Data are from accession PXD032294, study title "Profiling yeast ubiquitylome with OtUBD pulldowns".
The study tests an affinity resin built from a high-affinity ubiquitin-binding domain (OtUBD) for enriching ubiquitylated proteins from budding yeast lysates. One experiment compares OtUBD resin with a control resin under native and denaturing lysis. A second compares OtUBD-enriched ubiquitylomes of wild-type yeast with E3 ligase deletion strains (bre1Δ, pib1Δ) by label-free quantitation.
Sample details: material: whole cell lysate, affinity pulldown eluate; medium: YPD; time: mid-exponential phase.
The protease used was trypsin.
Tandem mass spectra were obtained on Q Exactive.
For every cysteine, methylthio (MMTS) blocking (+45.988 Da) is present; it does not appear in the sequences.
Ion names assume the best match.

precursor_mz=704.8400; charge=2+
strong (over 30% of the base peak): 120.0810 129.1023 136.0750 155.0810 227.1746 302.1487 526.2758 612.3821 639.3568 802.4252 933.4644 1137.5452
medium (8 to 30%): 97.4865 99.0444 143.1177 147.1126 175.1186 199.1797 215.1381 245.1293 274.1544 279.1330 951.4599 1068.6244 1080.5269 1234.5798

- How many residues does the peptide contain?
  12 amino acid residues.

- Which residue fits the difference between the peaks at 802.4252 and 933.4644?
  The distance between the peaks is 131.0392, which fits the residue mass of methionine (M), 131.0405.

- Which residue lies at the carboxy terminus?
  Arginine, i.e. R.

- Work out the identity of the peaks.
  - 120.0810: imm F
- 136.0750: imm Y
- 155.0810: internal PG
- 175.1186: y(1)
- 302.1487: internal PGF
- 526.2758: y(4)
- 639.3568: y(5)
- 802.4252: y(6)
- 933.4644: y(7)
- 1080.5269: y(8)
- 1137.5452: y(9)
- 1234.5798: b(11)

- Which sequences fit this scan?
  SSPGFMYLFFGR, almost certain

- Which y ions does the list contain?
  y1, y4, y5, y6, y7, y8 and y9.

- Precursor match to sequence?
  m/z (calc) = 704.8395; error = +0.6 ppm.

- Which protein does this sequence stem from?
  Sterol esterase TGL1 (TGL1, P34163), residues 247 to 258.